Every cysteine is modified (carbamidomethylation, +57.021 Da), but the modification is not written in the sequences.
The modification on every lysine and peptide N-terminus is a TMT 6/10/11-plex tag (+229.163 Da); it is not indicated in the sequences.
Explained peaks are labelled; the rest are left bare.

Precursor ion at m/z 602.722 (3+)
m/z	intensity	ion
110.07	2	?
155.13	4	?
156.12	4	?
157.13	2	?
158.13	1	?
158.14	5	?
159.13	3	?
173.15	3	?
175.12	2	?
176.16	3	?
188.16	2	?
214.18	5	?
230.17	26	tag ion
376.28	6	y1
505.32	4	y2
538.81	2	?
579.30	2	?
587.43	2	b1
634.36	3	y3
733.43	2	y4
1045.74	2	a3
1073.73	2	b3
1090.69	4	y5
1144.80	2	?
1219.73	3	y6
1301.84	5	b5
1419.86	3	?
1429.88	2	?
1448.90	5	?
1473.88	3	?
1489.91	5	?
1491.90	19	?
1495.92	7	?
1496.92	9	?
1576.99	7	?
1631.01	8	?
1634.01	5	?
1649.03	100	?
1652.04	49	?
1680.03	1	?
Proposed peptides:
1) KEKVEEK [high, 90%]
Chemical formula: C70[13C]16H148N14[15N]4O22
Monoisotopic mass: 1805.1434 Da
Taxon: Homo sapiens

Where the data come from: Sample from Homo sapiens. Peptides were generated by digestion with trypsin. The instrument used was Q Exactive HF-X. The software merged each recognised isotope cluster into one peak at charge 1.